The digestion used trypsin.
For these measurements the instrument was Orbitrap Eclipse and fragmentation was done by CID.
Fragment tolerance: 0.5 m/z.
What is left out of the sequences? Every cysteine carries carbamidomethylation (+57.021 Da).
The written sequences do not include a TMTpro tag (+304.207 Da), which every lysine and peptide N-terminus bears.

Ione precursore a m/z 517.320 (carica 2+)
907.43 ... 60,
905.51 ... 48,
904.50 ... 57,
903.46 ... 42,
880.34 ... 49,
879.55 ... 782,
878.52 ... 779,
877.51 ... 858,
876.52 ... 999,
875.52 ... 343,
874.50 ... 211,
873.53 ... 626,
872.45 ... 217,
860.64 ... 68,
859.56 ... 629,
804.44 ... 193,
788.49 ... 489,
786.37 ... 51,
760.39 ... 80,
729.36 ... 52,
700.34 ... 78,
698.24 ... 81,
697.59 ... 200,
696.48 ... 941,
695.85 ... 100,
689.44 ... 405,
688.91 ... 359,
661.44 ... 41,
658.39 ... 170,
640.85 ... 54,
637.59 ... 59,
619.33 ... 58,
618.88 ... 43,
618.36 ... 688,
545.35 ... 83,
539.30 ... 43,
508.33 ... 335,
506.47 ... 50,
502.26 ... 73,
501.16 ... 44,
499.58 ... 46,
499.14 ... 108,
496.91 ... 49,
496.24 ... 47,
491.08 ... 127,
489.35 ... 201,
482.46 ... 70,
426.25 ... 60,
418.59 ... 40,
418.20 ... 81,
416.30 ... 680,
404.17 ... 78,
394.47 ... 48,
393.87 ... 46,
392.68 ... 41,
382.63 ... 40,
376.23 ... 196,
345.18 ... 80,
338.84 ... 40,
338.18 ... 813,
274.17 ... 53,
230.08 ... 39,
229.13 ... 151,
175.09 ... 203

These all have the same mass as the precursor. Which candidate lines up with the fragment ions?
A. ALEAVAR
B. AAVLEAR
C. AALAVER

Choose A, ALEAVAR. Count of matched b and y ions: 11 for A, 5 for B and 4 for C.

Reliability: 0.90
Not ruled out: AIEAVAR [0.05]
Peak annotations (first sequence): [(175.09, "y1+"), (345.18, "y3+"), (416.30, "y4+"), (545.35, "y5+"), (658.39, "y6+"), (376.23, "b1+"), (489.35, "b2+"), (618.36, "b3+"), (689.44, "b4+"), (788.49, "b5+"), (859.56, "b6+"), (229.13, "y2-NH3+"), (661.44, "a4+"), (508.33, "prec-H2O++"), (860.64, "b6+ M+1")]